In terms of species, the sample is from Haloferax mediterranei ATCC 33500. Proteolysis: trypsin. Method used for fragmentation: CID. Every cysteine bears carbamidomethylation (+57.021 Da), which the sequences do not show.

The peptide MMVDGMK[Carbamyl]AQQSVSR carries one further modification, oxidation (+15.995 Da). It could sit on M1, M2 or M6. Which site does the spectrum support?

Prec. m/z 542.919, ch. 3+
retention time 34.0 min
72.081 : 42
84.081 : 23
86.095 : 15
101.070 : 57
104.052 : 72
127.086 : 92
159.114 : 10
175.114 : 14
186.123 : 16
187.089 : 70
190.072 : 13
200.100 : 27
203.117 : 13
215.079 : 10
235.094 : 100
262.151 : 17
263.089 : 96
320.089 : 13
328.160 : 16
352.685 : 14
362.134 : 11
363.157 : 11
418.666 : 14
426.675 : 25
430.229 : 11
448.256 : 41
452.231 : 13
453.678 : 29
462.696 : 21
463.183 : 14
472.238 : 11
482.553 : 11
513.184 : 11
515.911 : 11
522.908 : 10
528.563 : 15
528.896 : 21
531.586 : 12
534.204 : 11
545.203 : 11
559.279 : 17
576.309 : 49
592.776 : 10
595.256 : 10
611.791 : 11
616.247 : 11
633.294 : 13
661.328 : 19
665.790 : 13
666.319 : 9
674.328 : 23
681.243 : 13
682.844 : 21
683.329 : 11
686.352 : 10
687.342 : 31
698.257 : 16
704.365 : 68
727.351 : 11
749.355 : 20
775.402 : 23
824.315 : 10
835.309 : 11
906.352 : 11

Compatible with b2 at 263.089, y11^2 at 633.294 and y12^2 at 682.844: M6. Not compatible: M2. For b2 at 263.089, y11^2 at 633.294 and y12^2 at 682.844, M6 gives a match and placement on M1 gives none. Position of the modification: M6. Written out: MMVDGM[Oxidation]K[Carbamyl]AQQSVSR.

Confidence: 0.90
Fragment matches: 262.151 is y2, 448.256 is y4, 576.309 is y5, 704.365 is y6, 352.685 is y6^2, 775.402 is y7, 633.294 is y11^2, 682.844 is y12^2, 263.089 is b2, 534.204 is b5, 681.243 is b6, 426.675 is b7^2, 559.279 is y5-NH3, 686.352 is y6-H2O, 687.342 is y6-NH3, 674.328 is y12-NH3^2, 835.309 is b7-NH3, 906.352 is b8-NH3, 453.678 is b8-NH3^2, 235.094 is a2, 320.089 is internal-DGM[Oxidation], 328.160 is internal-AQQ, 72.081 is V immonium, 101.070 is Q immonium, 104.052 is M immonium